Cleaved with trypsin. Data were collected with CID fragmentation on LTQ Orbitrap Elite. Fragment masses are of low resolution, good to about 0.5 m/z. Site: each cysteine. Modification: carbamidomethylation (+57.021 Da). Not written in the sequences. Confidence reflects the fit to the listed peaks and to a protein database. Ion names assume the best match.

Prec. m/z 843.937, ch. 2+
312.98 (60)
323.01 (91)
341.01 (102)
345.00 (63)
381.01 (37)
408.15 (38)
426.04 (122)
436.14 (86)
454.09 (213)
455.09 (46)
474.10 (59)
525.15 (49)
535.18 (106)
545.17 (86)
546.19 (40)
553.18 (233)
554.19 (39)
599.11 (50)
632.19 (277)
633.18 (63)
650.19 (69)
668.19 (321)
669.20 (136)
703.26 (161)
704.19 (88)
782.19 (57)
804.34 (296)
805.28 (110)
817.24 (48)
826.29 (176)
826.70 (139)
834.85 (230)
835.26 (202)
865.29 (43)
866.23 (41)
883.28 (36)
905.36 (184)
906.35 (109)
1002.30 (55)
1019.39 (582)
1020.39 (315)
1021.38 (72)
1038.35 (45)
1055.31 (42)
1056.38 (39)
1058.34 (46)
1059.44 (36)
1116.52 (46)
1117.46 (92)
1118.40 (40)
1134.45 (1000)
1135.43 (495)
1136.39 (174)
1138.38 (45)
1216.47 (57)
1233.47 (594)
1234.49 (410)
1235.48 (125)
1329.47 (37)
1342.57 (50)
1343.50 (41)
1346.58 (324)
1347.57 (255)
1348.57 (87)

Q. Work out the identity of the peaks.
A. 312.98: a4+ | 323.01: b4-H2O+ | 341.01: b4+ | 345.00: y3+ | 436.14: b5-H2O+ | 454.09: b5+ | 455.09: b5+ iso1 | 474.10: y4+ | 525.15: a6+ | 535.18: b6-H2O+ | 545.17: y5+ | 546.19: y5+ iso1 | 553.18: b6+ | 554.19: b6+ iso1 | 632.19: y6+ | 633.18: y6+ iso1 | 650.19: b7-H2O+ | 668.19: b7+ | 669.20: b7+ iso1 | 703.26: y7+ | 704.19: y7+ iso1 | 782.19: b8+ | 804.34: y8+ | 805.28: y8+ iso1 | 834.85: prec-H2O++ | 865.29: b9-H2O+ | 883.28: b9+ | 905.36: y9+ | 906.35: y9+ iso1 | 1002.30: y10-NH3+ | 1019.39: y10+ | 1020.39: y10+ iso1 | 1038.35: b11-NH3+ | 1055.31: b11+ | 1116.52: y11-H2O+ | 1117.46: y11-NH3+ | 1118.40: y11-NH3+ iso1 | 1134.45: y11+ | 1135.43: y11+ iso1 | 1216.47: y12-NH3+ | 1233.47: y12+ | 1234.49: y12+ iso1 | 1329.47: y13-NH3+ | 1342.57: b14+ | 1343.50: b14+ iso1 | 1346.58: y13+ | 1347.57: y13+ iso1

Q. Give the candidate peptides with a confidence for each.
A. PGSVLVDNTTASAEVAR
Estimated probability: 99%

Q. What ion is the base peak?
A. The signal at m/z 1134.45 is annotated y11+: the last 11 residues (DNTTASAEVAR), charge 1+.